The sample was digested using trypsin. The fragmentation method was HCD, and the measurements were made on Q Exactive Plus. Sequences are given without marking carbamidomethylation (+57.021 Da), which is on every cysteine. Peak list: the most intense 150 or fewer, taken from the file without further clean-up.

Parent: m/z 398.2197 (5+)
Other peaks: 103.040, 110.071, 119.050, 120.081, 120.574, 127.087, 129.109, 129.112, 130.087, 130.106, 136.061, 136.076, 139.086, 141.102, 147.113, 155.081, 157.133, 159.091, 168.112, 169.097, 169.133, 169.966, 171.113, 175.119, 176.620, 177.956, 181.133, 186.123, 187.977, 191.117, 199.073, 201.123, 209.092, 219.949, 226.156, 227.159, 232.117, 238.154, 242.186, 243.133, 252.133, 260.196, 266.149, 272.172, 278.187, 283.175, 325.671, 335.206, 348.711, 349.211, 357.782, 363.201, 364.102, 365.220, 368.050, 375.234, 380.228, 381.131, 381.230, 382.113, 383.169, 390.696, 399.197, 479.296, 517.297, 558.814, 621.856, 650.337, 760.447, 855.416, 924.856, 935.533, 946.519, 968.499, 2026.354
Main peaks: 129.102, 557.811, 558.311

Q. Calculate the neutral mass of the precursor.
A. By the relation M = (m/z − 1.00728) × 5, M is 1986.062 Da.

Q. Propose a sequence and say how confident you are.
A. KGPPVAPKPAWFRQS(+79.97)LK
Posterior probability: 0.99
Also possible: none close

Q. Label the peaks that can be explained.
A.
- y_1 +K, 147.113
- y_2 +L, 260.196
- b_2 +KG, 186.123
- b_3 +P, 283.175
- b_4 +P, 380.228
- b_5 +V, 479.296
- y_1-18, 129.102
- y_1-17, 130.087
- y_2-18, 242.186
- y_6-98, 760.447
- y_7-98, 946.519
- y_9-98(2+), 557.811
- y_10-98(2+), 621.856
- b_2-18, 168.112
- b_2-17, 169.097
- b_3-17, 266.149
- b_4-17, 363.201
- internal GPP, 252.133
- imm. F, 120.081
- imm. R, 129.112
- imm. W, 159.091
- b_4 13C, 381.230
- y_9-98(2+) 13C, 558.311
- y_9-98(2+) 13C2, 558.814

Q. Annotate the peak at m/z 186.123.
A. The peak at m/z 186.123 belongs to b_2, i.e. the first 2 residues (KG), charge 1+.

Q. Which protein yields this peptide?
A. Pro-interleukin-16 (IL16, Q14005), residues 781 to 797.

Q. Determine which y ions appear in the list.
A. y1 and y2.

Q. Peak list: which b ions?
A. b2, b3, b4 and b5.